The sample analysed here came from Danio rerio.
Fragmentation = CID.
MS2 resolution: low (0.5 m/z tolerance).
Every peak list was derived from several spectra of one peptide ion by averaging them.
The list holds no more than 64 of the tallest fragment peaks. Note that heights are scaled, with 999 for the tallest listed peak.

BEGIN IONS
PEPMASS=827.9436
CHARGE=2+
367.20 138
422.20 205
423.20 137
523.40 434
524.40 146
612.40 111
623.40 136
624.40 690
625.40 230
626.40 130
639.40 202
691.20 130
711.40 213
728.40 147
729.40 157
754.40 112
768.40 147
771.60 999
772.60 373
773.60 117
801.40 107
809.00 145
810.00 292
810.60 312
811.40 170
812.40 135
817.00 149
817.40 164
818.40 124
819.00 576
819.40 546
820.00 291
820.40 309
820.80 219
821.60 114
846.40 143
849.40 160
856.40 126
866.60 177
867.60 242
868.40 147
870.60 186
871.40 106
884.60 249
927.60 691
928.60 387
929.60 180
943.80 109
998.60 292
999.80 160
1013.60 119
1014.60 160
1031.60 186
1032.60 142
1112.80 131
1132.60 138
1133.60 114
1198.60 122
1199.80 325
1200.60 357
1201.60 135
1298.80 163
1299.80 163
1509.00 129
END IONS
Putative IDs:
- ASVVVSNAGVFTTFQK (99%)
Modified residues: none | Theoretical neutral mass: 1653.8726 Da | Intensity explained: 60% | Bonds covered: 11 of 15 | Protein: Inactive all-trans-retinol 13,14-reductase (retsatl, B0S6C5) | Protein positions: 341-356 | Protein's organism: Danio rerio | Residues the ladder does not order: A1-V4, F14-Q15
Peak identities: 422.20 -> y3; 523.40 -> y4; 524.40 -> y4 isotope; 624.40 -> y5; 625.40 -> y5 isotope; 639.40 -> b7-H2O; 711.40 -> b8-NH3; 728.40 -> b8; 768.40 -> b9-NH3; 771.60 -> y6; 772.60 -> y6 isotope; 819.00 -> precursor-H2O++; 866.60 -> b10-H2O; 867.60 -> b10-NH3; 868.40 -> b10-NH3 isotope; 870.60 -> y7; 871.40 -> y7 isotope; 884.60 -> b10; 927.60 -> y8; 928.60 -> y8 isotope; 998.60 -> y9; 1013.60 -> b11-H2O; 1014.60 -> b11-NH3; 1031.60 -> b11; 1032.60 -> b11 isotope; 1112.80 -> y10; 1132.60 -> b12; 1133.60 -> b12 isotope; 1199.80 -> y11; 1298.80 -> y12; 1299.80 -> y12 isotope; 1509.00 -> b15